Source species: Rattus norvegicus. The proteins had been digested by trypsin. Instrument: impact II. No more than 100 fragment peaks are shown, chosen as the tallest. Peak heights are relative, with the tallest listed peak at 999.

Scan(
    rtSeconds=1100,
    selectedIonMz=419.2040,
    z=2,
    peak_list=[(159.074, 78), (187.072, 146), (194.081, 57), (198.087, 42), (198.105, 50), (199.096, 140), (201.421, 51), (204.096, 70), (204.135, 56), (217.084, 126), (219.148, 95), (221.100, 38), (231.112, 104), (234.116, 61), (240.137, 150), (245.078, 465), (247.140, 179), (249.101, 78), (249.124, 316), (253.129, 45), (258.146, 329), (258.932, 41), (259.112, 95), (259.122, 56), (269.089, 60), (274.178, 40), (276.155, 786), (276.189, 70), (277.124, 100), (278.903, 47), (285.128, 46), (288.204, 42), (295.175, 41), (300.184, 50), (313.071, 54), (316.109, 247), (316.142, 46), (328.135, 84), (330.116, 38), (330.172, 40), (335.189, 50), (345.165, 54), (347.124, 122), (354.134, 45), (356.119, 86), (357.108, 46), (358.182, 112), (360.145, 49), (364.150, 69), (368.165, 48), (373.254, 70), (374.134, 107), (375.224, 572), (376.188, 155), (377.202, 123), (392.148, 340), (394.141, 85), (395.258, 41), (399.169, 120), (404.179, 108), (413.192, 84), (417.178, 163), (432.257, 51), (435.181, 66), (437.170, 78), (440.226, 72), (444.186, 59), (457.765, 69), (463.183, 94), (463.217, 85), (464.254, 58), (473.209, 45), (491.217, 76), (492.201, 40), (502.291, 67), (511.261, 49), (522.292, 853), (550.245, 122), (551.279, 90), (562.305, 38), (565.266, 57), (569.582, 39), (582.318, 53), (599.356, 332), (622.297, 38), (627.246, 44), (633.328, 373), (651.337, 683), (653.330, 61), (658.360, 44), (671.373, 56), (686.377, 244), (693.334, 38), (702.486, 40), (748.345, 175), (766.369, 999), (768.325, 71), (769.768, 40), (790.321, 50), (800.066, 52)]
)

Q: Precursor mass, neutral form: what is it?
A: Multiplying (m/z − 1.00728) by 2 gives a neutral mass of 836.393 Da.

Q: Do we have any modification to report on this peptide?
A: No, none.

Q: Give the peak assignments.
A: y2 +EK = 276.16 | y3 +V = 375.22 | y4 +F = 522.29 | y5 +E = 651.34 | y6 +D = 766.37 | b2 +AD = 187.07 | b4 +EF = 463.18 | y2-H2O = 258.15 | y5-H2O = 633.33 | y6-H2O = 748.35 | a2 = 159.07 | int(DE-CO) = 217.08 | int(DE) = 245.08 | int(DEF-H2O) = 374.13 | int(EFV) = 376.19 | int(DEF) = 392.15 | int(DEFV) = 491.22

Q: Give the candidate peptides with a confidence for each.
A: ADEFVEK 0.99